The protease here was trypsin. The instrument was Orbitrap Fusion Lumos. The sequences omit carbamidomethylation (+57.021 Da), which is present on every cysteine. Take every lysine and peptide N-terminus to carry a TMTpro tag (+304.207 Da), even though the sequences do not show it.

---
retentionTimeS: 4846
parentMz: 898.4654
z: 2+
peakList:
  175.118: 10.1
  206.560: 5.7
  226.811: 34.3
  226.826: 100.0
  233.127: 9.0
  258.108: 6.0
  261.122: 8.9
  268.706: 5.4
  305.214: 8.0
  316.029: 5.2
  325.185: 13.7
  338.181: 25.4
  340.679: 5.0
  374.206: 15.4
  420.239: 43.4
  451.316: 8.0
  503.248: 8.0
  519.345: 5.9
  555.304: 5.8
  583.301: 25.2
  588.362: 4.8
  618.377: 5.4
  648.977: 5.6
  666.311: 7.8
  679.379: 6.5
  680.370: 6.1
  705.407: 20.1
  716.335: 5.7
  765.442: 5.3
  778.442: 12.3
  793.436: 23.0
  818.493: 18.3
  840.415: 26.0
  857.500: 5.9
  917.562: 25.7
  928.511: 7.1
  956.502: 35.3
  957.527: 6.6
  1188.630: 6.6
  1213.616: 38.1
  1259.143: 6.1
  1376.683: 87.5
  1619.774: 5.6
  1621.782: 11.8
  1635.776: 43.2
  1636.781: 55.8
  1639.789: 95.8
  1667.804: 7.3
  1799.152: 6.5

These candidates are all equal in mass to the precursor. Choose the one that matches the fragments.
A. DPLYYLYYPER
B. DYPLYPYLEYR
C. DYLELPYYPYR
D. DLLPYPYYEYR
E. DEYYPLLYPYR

Answer: B
b and y ion matches: 7 for A, 10 for B, 7 for C, 5 for D and 5 for E.

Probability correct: 99%
Peaks accounted for:
175.118  y1
305.214  tag ion
338.181  y2
374.206  int(YPL)
420.239  b1
503.248  int(PYLE)
555.304  a2
583.301  b2
666.311  int(PYLEY)
765.442  a4
793.436  b4
840.415  y6
928.511  a5
956.502  b5
1213.616  y9
1376.683  y10
1621.782  b10